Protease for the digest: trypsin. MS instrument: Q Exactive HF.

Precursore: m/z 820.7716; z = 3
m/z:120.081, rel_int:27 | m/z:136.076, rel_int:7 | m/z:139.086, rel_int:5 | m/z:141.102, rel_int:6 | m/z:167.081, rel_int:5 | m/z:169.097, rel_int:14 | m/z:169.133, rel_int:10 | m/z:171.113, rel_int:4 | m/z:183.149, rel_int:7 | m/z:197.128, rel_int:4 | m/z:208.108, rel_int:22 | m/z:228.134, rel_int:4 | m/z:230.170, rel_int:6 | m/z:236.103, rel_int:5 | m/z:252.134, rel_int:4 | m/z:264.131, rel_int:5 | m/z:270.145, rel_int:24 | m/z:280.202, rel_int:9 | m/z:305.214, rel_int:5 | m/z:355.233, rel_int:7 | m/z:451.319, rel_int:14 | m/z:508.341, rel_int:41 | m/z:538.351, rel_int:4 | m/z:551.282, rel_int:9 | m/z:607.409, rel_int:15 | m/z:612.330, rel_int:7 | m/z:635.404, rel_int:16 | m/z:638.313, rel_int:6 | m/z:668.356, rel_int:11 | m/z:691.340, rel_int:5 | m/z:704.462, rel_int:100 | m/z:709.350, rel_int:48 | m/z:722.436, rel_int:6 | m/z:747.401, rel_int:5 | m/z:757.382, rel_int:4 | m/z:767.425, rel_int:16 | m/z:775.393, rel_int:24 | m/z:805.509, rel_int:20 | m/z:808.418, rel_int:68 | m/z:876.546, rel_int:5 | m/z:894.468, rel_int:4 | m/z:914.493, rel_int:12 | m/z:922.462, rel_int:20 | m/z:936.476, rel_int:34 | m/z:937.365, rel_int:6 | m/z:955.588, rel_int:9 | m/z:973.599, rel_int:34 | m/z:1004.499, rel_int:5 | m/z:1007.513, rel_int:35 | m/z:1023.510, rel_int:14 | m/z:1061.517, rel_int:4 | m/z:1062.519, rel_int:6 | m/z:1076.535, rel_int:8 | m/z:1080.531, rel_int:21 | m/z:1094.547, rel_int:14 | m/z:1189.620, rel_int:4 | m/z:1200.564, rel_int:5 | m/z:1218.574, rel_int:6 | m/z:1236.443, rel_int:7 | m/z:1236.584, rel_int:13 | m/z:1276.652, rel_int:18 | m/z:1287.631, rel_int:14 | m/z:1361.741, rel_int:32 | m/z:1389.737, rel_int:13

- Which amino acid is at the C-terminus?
  Lysine, K.

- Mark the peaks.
  141.102 internal-PA-CO, 169.097 internal-PA, 169.133 internal-PV-CO, 171.113 internal-AV, 197.128 internal-PV, 228.134 internal-VQ, 252.134 internal-PAT-H2O, 270.145 internal-PAT, 305.214 cleaved tag, 451.319 y1, 508.341 y2, 551.282 b2, 607.409 y3, 638.313 b3, 691.340 b4-H2O, 704.462 y4, 709.350 b4, 805.509 y5, 808.418 b5, 876.546 y6, 936.476 b6, 955.588 y7-H2O, 973.599 y7, 1007.513 b7, 1076.535 b8-H2O, 1094.547 b8, 1189.620 b9-H2O, 1276.652 b10-H3PO4, 1389.737 b11-H3PO4

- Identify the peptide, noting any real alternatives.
  (tmtpro)-MDSAVQASLS(ph)LPATPVGK(tmtpro)
Probability correct: 98%

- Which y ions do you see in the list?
  y1, y2, y3, y4, y5, y6 and y7.

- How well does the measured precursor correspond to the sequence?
  Using the theoretical m/z of 820.7737, one obtains an error of -2.5 ppm.

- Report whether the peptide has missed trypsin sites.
  Zero missed sites.